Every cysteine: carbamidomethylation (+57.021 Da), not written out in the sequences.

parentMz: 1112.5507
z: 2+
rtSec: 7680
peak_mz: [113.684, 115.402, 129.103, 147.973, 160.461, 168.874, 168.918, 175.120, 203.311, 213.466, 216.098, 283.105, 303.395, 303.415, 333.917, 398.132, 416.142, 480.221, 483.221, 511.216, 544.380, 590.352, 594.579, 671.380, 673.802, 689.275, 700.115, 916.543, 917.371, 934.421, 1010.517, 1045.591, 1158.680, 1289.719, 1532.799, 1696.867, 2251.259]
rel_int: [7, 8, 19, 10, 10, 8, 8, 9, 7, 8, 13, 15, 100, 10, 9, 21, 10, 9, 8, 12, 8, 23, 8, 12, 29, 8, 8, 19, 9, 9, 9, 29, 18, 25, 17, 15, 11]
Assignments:
| m/z | ion |
|---|---|
| 590.352 | y5 |
| 916.543 | y9 |
| 1045.591 | y10 |
| 1158.680 | y11 |
| 1289.719 | y12 |
| 1532.799 | y14 |
| 416.142 | b4 |
| 129.103 | y1-H2O |
| 1010.517 | y18-H2O^2 |
| 283.105 | b3-H2O |
| 398.132 | b4-H2O |
| 511.216 | b5-H2O |
| 917.371 | b8-H2O |
Proposed sequence: EGNDLYNEMIEGGVISLKDK
Reliability: highly likely, 90%
Other candidates: none
Mods: none; Molecular formula: C95H154N24O35S; Intensity explained: 41%

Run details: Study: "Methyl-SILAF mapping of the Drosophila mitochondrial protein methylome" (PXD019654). Sample source (organism): Drosophila melanogaster. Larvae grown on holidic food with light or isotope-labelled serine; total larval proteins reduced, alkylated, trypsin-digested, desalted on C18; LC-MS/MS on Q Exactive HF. The protease here was trypsin. Fragmentation by HCD.